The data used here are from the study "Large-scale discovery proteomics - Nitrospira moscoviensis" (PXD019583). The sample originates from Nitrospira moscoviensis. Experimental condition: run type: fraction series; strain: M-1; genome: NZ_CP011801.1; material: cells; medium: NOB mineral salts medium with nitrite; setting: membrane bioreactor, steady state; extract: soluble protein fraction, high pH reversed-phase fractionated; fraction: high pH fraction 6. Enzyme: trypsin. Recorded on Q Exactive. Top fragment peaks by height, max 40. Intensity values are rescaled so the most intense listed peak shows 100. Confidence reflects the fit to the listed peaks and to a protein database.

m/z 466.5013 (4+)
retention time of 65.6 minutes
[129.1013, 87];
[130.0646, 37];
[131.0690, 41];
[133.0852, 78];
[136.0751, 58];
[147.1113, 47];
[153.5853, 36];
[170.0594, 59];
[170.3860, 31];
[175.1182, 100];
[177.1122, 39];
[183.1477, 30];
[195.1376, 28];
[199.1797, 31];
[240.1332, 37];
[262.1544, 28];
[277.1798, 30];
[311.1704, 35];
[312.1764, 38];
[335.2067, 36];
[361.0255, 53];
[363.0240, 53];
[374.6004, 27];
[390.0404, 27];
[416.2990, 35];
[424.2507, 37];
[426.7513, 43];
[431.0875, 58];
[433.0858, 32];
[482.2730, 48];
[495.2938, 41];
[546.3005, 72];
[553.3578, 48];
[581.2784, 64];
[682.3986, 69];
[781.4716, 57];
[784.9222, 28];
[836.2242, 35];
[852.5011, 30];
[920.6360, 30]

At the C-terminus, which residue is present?
R (arginine).

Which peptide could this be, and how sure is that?
[Gln->pyro-Glu]-QKLAAQMEQAVEHLKR (confidence 0.99)

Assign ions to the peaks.
175.1182 y1, 177.1122 b3^2+, 240.1332 b2, 277.1798 y4^2+, 312.1764 b6^2+, 335.2067 b3-18, 416.2990 y3, 424.2507 b4, 426.7513 y7^2+, 482.2730 y8-17^2+, 495.2938 b5, 546.3005 y9-18^2+, 553.3578 y4, 682.3986 y5, 781.4716 y6, 852.5011 y7

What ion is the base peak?
m/z 175.1182 corresponds to y1, i.e. the last residue (R), charge 1+.

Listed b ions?
b2, b3, b4, b5 and b6.

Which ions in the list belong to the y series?
y1, y3, y4, y5, y6 and y7.

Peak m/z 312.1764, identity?
Peak m/z 312.1764 -> b6^2+: the first 6 residues (QKLAAQ), charge 2+.